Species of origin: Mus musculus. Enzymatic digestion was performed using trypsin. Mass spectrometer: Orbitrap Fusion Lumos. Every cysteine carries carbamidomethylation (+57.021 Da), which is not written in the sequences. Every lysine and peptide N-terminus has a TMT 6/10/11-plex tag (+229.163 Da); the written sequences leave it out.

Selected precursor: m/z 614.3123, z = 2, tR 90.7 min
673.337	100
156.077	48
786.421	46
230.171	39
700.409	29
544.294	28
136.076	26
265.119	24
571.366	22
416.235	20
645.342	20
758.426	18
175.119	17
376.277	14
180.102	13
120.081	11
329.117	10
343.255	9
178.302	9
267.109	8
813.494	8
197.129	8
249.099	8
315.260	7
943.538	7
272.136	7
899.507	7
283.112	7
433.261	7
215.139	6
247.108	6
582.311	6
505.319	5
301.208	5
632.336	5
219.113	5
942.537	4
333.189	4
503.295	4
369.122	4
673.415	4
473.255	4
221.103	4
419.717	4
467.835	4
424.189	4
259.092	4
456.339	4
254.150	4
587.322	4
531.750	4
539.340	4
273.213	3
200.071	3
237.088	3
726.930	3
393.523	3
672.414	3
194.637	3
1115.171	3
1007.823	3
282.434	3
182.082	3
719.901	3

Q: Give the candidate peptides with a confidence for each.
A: ADQELLM[+15.9949]Y (firm, 99%)

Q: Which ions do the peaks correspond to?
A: 673.337 = b4 | 786.421 = b5 | 230.171 = cleaved tag | 544.294 = b3 | 136.076 = Imm-Y | 265.119 = y2-CH4SO | 416.235 = b2 | 645.342 = a4 | 758.426 = a5 | 329.117 = y2 | 899.507 = b6 | 582.311 = precursor-CH4SO 2+ | 301.208 = b1 | 424.189 = y3-H2O | 273.213 = a1 | 182.082 = y1

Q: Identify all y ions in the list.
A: y1 and y2.

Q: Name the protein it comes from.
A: Guanine nucleotide-binding protein G(I)/G(S)/G(T) subunit beta-2 (Gnb2, P62880), residues 257 to 264.

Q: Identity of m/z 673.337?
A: The ion at m/z 673.337 is b4, corresponding to the first 4 residues (ADQE), charge 1+.